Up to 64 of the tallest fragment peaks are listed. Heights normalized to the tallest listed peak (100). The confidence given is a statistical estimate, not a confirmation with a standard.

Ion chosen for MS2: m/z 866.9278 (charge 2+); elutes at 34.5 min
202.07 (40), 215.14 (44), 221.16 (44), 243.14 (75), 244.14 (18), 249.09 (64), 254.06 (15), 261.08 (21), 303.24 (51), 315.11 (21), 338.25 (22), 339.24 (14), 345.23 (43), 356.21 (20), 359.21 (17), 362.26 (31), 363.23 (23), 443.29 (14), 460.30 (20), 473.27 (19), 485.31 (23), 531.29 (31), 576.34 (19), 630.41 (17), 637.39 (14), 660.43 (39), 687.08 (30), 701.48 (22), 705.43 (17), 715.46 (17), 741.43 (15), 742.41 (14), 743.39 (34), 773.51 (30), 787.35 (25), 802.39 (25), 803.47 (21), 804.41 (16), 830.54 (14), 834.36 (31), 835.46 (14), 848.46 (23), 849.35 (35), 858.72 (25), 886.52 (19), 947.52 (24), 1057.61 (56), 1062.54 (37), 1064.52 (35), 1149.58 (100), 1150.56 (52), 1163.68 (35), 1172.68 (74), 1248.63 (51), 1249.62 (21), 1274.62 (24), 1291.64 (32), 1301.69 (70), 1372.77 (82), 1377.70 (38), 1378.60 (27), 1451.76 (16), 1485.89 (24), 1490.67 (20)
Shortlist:
  EIIEVSDLEENVSEK - 99%
Mods: none; Calculated mass: 1731.8414 Da; Intensity explained: 36%; Neutral mass: 1731.841 Da
Fragment assignments: 363.23: y3, 576.34: y5, 705.43: y6, 834.36: y7, 947.52: y8, 1062.54: y9, 1149.58: y10, 1248.63: y11, 1377.70: y12, 1490.67: y13, 802.39: y14(2+), 243.14: b2, 356.21: b3, 485.31: b4, 345.23: y3-H2O, 338.25: b3-H2O, 215.14: a2, 835.46: y7 M+1, 1150.56: y10 M+1, 1249.62: y11 M+1, 1378.60: y12 M+1

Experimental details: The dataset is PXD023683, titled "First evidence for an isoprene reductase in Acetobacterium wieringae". Sample details: organism: enrichment culture (Acetobacterium wieringae and Comamonas sp.); material: cells; medium: H2/bicarbonate minimal medium; treatment: no isoprene; time: 10 days. The digest was prepared with trypsin. Peptides were fragmented with HCD and the spectra were recorded on Orbitrap Fusion Lumos. The fragment scans are low resolution (about ±0.5 m/z).